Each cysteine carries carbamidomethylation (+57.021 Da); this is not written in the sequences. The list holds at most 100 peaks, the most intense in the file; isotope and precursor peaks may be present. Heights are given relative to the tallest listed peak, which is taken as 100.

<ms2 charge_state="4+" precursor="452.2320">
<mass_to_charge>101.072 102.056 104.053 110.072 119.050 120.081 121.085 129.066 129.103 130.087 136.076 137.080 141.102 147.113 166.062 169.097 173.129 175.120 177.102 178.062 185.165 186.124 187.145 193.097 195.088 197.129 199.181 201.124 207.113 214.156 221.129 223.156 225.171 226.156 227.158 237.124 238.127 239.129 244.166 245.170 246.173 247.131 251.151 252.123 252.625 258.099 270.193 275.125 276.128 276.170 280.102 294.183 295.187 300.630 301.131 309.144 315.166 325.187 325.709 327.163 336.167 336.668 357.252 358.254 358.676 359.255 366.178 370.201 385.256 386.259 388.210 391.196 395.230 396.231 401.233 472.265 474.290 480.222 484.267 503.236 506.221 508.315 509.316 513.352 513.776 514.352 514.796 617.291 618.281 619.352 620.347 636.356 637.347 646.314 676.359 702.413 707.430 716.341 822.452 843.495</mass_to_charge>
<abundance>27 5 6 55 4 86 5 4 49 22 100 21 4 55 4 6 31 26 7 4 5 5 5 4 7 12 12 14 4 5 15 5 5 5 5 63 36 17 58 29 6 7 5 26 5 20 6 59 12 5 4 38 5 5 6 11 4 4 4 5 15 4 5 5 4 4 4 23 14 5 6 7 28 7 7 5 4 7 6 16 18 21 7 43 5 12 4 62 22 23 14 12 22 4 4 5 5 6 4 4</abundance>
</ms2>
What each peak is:
m/z 136.076: imm(Y)
m/z 120.081: imm(F)
m/z 110.072: imm(H)
m/z 147.113: y1+
m/z 129.103: y1-H2O+
m/z 513.352: y4+
m/z 130.087: y1-NH3+
m/z 137.080: imm(Y) isotope
m/z 514.352: y4+ isotope
m/z 401.233: b3+
m/z 104.053: imm(M)
m/z 270.193: b2+
m/z 484.267: b4-H2O+
m/z 121.085: imm(F) isotope
m/z 513.776: y9++
m/z 707.430: y6+
m/z 822.452: y7+
m/z 325.709: y5++
What it could be:
* RIMTDYGFDGHPLRK (confidence 0.99)
Calculated mass: 1804.9043 Da | Source protein: NADH-ubiquinone oxidoreductase 30.4 kDa subunit, mitochondrial (nuo-31, P23710) | Position in protein: 200-214 | Species: Neurospora crassa | Precursor neutral mass: 1804.899 Da

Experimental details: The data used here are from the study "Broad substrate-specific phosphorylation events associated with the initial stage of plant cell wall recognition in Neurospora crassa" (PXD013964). Sample source (organism): Neurospora crassa. Sample conditions: strain: FGSC 2489; genotype: wild type; medium: Vogel's salts, pre-grown on 2% sucrose; treatment: D-xylose; dose: 2 mM; time: 2 minute. The enzyme used for digestion was trypsin. Note that the instrument was Q Exactive.